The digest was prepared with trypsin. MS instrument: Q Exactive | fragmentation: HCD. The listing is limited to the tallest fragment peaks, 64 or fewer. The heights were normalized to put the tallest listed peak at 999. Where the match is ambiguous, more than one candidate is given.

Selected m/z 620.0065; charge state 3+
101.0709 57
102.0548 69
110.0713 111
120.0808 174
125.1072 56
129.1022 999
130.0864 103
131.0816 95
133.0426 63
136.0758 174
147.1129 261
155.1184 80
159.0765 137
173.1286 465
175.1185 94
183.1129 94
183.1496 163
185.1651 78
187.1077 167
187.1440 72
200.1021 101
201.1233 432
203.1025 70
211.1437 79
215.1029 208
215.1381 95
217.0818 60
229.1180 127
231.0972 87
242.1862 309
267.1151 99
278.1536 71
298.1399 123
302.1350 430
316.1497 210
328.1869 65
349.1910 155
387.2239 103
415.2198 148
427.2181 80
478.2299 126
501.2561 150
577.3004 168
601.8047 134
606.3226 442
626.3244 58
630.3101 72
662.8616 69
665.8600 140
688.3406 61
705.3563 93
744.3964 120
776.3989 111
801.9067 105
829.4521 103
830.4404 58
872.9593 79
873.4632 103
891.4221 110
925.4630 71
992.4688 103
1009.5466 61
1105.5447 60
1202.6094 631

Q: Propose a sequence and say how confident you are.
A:
* LSDVLKPLTDAQVEAMK | confident, 99%

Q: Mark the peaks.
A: y(1)-H2O at 129.1022, y(11) at 1202.6094, a(2) at 173.1286, b(2) at 201.1233, SDV internal at 302.1350, LK internal at 242.1862, y(1) at 147.1129, b(3) at 316.1497, DV internal at 215.1029, y(5) at 577.3004, DV-CO internal at 187.1077, PL-CO internal at 183.1496, y(3) at 349.1910, b(4) at 415.2198, y(12)++ at 665.8600, y(11)++ at 601.8047, VE internal at 229.1180, y(4) at 478.2299, b(3)-H2O at 298.1399, y(7) at 776.3989, y(8) at 891.4221, a(4) at 387.2239, y(1)-NH3 at 130.0864, y(15)++ at 829.4521, y(16)++ M+1 at 873.4632, y(9) at 992.4688, AQ internal at 200.1021, LT internal at 215.1381, b(2)-H2O at 183.1129, y(6) at 705.3563, PLTD internal at 427.2181, y(16)++ at 872.9593, PL internal at 211.1437, LT-CO internal at 187.1440, y(2) at 278.1536, immonium E at 102.0548, DVL internal at 328.1869, y(6)-NH3 at 688.3406, TD internal at 217.0818, y(10) at 1105.5447, immonium Q at 101.0709

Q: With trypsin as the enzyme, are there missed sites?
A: Missed cleavages: none.

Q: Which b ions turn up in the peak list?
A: b2, b3 and b4.

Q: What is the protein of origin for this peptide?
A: Symplekin (SYMPK, Q92797, Homo sapiens), residues 546 to 562 (shared; other genes: 1).